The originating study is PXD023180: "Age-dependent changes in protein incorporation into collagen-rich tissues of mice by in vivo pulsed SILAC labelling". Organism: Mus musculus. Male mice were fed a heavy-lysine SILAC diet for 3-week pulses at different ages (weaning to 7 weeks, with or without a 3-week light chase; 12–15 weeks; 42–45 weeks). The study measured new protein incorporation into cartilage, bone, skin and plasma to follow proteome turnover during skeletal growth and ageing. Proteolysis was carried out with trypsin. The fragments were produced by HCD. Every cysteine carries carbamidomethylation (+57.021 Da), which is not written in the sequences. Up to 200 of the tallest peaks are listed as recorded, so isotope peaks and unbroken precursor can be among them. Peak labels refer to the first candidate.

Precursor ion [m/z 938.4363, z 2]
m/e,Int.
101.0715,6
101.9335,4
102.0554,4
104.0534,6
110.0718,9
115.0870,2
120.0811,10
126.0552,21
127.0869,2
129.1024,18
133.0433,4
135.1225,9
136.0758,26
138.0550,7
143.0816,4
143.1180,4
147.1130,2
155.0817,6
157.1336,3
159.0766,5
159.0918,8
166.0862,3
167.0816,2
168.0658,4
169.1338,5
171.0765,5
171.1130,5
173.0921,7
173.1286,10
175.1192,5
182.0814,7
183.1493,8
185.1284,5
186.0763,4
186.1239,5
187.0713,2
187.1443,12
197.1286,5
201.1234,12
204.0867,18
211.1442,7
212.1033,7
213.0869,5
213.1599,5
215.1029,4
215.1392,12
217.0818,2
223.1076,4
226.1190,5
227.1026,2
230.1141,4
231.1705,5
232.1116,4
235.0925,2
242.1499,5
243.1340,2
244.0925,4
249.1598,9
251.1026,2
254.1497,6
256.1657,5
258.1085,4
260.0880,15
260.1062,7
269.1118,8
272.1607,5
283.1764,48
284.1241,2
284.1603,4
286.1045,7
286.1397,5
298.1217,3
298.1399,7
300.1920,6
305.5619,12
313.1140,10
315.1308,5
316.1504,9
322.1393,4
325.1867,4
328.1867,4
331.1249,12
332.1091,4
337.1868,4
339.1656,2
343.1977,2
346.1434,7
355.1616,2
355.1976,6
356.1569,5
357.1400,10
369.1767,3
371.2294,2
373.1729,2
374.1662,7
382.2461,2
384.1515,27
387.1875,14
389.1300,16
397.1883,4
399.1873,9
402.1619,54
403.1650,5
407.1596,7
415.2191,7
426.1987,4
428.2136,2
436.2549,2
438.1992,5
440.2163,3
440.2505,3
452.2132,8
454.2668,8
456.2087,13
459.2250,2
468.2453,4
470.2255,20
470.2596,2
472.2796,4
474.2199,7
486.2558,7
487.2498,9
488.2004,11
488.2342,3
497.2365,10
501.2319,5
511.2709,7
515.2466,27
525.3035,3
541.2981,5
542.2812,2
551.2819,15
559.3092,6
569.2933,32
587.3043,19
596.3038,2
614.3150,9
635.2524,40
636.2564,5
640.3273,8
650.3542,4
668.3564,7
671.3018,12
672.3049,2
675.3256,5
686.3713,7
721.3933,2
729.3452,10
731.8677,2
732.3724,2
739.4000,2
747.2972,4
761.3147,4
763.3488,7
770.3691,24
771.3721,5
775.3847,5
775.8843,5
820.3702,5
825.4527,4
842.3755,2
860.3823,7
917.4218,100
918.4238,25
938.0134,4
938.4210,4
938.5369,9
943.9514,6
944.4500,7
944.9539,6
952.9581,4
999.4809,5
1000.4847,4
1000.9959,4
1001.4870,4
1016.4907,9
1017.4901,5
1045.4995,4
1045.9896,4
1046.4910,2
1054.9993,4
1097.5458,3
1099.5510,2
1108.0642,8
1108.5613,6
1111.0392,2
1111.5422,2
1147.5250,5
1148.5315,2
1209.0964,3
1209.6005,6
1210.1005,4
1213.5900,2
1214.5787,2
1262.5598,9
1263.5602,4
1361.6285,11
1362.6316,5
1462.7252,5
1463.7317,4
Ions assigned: 407.1596 [y(3)+ +CVE], 635.2524 [y(5)+ +PM], 763.3488 [y(6)+ +K], 820.3702 [y(7)+ +G], 917.4218 [y(8)+ +P], 1016.4907 [y(9)+ +V], 1147.5250 [y(10)+ +M], 1262.5598 [y(11)+ +D], 1361.6285 [y(12)+ +V], 260.0880 [b(3)+ +SGD], 331.1249 [b(4)+ +A], 402.1619 [b(5)+ +A], 515.2466 [b(6)+ +I], 614.3150 [b(7)+ +V], 729.3452 [b(8)+ +D], 860.3823 [b(9)+ +M], 313.1140 [b(4)-H2O+], 384.1515 [b(5)-H2O+], 497.2365 [b(6)-H2O+], 596.3038 [b(7)-H2O+], 842.3755 [b(9)-H2O+], 374.1662 [a(5)+], 487.2498 [a(6)+], 244.0925 [int GDA], 254.1497 [int VPG], 256.1657 [int AAI], 258.1085 [int DAA], 283.1764 [int PGK], 315.1308 [int GDAA], 328.1867 [int IVD], 346.1434 [int VDM], 382.2461 [int VPGK], 389.1300 [int PMC], 459.2250 [int IVDM], 488.2004 [int PMCV], 511.2709 [int PGKPM], 671.3018 [int PGKPMC], 102.0554 [imm E], 104.0534 [imm M], 133.0433 [imm C(cam)], 403.1650 [b(5)+ isotope], 636.2564 [y(5)+ isotope], 672.3049 [int PGKPMC isotope], 918.4238 [y(8)+ isotope], 1017.4901 [y(9)+ isotope], 1148.5315 [y(10)+ isotope], 1263.5602 [y(11)+ isotope], 1362.6316 [y(12)+ isotope]
Sequence: SGDAAIVDMVPGKPMCVE
Match probability: 0.99
PTMs: only the fixed ones | Precursor error: +0.2 ppm | Share of listed intensity explained: 39% | Backbone bonds with an ion: 12 of 17 | Source protein: Elongation factor 1-alpha 1 (Eef1a1, P10126) | Residues: 396-413 | Species: Mus musculus | Measured neutral mass: 1874.858 Da | Termini: one end was not made by the enzyme | Residues whose order the peaks leave open: S1-D3, P14-M15, C16-E18